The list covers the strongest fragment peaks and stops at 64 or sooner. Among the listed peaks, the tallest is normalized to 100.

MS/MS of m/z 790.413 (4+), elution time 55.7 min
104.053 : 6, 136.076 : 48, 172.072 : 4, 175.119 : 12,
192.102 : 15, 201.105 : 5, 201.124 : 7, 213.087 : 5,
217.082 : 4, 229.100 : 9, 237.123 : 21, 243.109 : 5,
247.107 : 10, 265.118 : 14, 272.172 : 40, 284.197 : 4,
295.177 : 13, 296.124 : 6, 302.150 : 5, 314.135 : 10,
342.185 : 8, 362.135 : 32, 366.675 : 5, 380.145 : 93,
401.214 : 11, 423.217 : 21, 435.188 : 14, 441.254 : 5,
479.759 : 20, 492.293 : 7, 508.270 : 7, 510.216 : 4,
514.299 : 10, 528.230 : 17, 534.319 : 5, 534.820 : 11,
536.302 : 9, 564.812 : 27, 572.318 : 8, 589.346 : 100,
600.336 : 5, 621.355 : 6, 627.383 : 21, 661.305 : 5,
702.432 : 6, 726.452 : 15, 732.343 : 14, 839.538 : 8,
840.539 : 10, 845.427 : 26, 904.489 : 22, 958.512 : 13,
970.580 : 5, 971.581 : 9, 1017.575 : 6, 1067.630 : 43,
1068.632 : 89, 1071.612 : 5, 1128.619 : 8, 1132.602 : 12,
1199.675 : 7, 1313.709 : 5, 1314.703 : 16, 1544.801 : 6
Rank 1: GHHTDIAIILGLAGNMPDTVDIDSIPGFIR
Confidence in the match: 0.99
Modifications: none | Share of listed intensity explained: 40% | Bonds covered: 15 of 29 | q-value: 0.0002 | Measured neutral mass: 3157.623 Da | Residues the ladder does not order: G1-I6, A13-M16, P17-V20, D23-S24, G27-I29
Assigned peaks: 175.119 is y1 +R; 492.293 is y4 +GFI; 589.346 is y5 +P; 295.177 is y5^2+; 702.432 is y6 +I; 904.489 is y8 +DS; 1017.575 is y9 +I; 1132.602 is y10 +D; 1544.801 is y14; 661.305 is b6; 732.343 is b7 +A; 366.675 is b7^2+; 845.427 is b8 +I; 423.217 is b8^2+; 958.512 is b9 +I; 479.759 is b9^2+; 536.302 is b10^2+ +L; 1128.619 is b11 +G; 564.812 is b11^2+; 621.355 is b12^2+ +L; 572.318 is y5-NH3; 1314.703 is y12-H2O; 314.135 is b3-H2O; 243.109 is int(AGN); 284.197 is int(ILG); 302.150 is int(PGF); 528.230 is int(PDTVD); 104.053 is imm M
Probably co-isolated: YTDMPMLVLLEPR, charge 2, m/z 789.41; its peaks: 265.118 is b2; 272.172 is y2; 380.145 is b3; 401.214 is y3; 514.299 is y4; 627.383 is y5; 726.452 is y6; 839.538 is y7; 970.580 is y8; 1067.630 is y9

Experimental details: Protein cleavage by trypsin. What were the spectra measured on? Q Exactive.